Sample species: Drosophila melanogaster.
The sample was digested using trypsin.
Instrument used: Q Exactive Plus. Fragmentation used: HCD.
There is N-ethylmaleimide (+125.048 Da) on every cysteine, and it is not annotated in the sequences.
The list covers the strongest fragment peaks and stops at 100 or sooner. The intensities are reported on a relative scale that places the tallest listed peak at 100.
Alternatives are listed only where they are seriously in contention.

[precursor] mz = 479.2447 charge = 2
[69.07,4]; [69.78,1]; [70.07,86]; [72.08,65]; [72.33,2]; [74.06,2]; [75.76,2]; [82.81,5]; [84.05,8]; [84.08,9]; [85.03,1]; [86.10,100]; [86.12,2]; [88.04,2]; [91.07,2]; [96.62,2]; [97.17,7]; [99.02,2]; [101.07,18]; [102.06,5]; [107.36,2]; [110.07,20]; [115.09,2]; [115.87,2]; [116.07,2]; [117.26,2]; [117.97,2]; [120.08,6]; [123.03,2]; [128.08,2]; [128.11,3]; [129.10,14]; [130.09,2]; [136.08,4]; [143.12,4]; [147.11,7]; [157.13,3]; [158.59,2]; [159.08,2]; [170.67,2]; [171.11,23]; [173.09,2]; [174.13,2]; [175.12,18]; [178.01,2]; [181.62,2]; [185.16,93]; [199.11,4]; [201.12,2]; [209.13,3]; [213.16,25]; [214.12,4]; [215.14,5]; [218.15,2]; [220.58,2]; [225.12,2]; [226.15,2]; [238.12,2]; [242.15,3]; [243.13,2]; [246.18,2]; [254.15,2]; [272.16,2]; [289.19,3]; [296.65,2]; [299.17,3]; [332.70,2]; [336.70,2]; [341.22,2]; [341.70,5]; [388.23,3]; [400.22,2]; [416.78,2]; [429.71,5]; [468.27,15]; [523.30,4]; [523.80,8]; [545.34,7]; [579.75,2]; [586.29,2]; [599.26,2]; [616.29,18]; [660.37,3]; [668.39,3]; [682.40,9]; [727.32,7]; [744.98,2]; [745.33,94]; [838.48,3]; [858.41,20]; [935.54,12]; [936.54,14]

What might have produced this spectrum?
VIECNVR (probable, 95%)

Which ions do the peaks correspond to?
86.10 → immonium L/I
745.33 → y5
185.16 → a2
72.08 → immonium V
213.16 → b2
858.41 → y6
616.29 → y4
175.12 → y1
84.05 → immonium E-H2O
727.32 → y5-H2O
215.14 → IE-CO internal
429.71 → y6++
102.06 → immonium E
214.12 → NV internal
388.23 → y3
243.13 → IE internal
599.26 → y4-NH3
225.12 → IE-H2O internal

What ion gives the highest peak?
The identity of the m/z 86.10 peak is immonium L/I: the immonium ion of leucine or isoleucine.

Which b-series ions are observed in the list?
b2.

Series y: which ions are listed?
y1, y3, y4, y5 and y6.